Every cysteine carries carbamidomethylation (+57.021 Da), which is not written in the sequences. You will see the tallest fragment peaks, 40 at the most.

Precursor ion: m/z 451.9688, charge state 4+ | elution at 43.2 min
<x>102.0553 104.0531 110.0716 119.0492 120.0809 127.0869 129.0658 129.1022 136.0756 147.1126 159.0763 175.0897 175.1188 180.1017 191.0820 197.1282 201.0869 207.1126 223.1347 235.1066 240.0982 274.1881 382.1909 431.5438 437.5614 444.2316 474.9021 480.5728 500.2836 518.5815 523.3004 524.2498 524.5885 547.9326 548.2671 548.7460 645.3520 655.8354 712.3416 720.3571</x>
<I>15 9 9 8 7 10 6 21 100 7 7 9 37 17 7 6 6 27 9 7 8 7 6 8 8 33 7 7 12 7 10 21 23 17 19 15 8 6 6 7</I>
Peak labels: [(102.06, "imm E"), (104.05, "imm M"), (110.07, "imm H"), (136.08, "imm Y"), (175.12, "y1"), (207.11, "a2"), (223.13, "y3^2"), (235.11, "b2"), (437.56, "y10^3"), (480.57, "y11^3"), (524.25, "y12^3"), (524.59, "y12^3 isotope"), (547.93, "y13^3"), (548.27, "y13^3 isotope"), (655.84, "y10^2"), (720.36, "y11^2")]
Best candidate: YAMENHSLREENRR [90%]
Calculated mass: 1803.8435 Da
Share of listed intensity explained: 57%
Protein's organism: Homo sapiens
Observed mass: 1803.846 Da

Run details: The sample was prepared from Homo sapiens. Digestion: trypsin. Fragmentation | HCD.